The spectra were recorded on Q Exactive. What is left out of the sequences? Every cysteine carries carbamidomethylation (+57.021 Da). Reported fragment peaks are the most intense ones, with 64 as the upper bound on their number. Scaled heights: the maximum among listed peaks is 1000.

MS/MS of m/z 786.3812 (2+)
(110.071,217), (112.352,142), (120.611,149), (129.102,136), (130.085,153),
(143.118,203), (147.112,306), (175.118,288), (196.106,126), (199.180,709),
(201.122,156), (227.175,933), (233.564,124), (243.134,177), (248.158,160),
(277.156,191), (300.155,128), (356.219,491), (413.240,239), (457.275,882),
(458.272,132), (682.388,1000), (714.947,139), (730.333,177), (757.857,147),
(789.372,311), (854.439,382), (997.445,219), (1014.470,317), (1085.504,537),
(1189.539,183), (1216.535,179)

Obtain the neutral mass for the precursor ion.
It comes to 1570.748 Da, via (m/z − 1.00728) × 2.

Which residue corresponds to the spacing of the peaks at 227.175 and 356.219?
The interval measures 129.044 and matches glutamate (E), residue mass 129.043.

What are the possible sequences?
LLEMACGDPQPNVK
Chance of being right: 0.99

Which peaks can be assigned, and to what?
y1-H2O 129.102
y1-NH3 130.085
y1 147.112
a2 199.180
b2 227.175
int LE 243.134
b3 356.219
y4 457.275
y4 13C 458.272
y6 682.388
y8 854.439
y9-NH3 997.445
y9 1014.470
y10 1085.504
y11 1216.535

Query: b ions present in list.
b2 and b3.

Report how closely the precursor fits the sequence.
The theoretical m/z is 786.3815, which gives an error of -0.3 ppm.

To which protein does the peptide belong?
Serine/threonine-protein kinase 36 (STK36, Q9NRP7), residues 1237 to 1250.